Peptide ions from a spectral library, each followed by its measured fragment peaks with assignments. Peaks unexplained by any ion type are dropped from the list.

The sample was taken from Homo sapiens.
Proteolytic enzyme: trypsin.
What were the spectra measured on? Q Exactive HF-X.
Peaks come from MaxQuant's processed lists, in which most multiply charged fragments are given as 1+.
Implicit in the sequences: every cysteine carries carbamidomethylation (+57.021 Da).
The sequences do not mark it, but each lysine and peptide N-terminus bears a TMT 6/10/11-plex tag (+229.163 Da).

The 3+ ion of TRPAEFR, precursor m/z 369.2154
102.055	9	imm. E
112.087	33	imm. R-NH3
120.081	26	imm. F
158.092	22	y1-NH3
175.119	92	y1
230.170	100	cleaved tag
244.163	13	b2^2
284.176	8	b3-NH3^2
298.140	9	int(PAE)
305.161	9	y2-NH3
322.187	56	y2
331.218	17	b1
451.230	16	y3
470.292	44	b2-NH3
522.267	25	y4
619.319	47	y5
756.456	45	a5
784.451	26	b5
1105.631	93	prec
Assignment confidence: confident, 99%

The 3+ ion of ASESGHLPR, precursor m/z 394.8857
102.055	8	imm. E
110.071	100	imm. H
112.087	6	imm. R-NH3
158.092	9	y1-NH3
167.093	2	int(GH-CO)
175.119	38	y1
195.088	8	int(GH)
223.155	5	int(HL-CO)
230.170	32	cleaved tag
251.150	3	int(HL)
255.145	8	y2-NH3
261.661	3	y4^2
272.172	24	y2
273.212	3	a1
282.120	3	int(SGH)
301.207	10	b1
308.172	2	int(GHL)
360.244	6	a2
370.229	3	b2-H2O
385.256	18	y3
388.239	22	b2
489.287	18	a3
517.282	39	b3
522.314	4	y4
586.305	2	b4-H2O
604.314	10	b4
633.342	3	a5
643.325	4	b5-H2O
661.335	16	b5
Assignment confidence: confident, 99%

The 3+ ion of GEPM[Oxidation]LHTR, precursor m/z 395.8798
102.055	4	imm. E
110.071	100	imm. H
112.087	5	imm. R-NH3
158.093	6	y1-NH3
175.119	27	y1
207.116	10	y3^2
230.170	47	cleaved tag
239.114	2	int(HT)
251.150	4	int(LH)
259.197	6	a1
276.167	15	y2
287.193	25	b1
388.239	10	a2
413.225	24	y3
416.234	53	b2
513.286	6	b3
526.309	11	y4
596.325	9	b4-CH4SO
609.346	7	y5-CH4SO
Assignment confidence: confident, 99%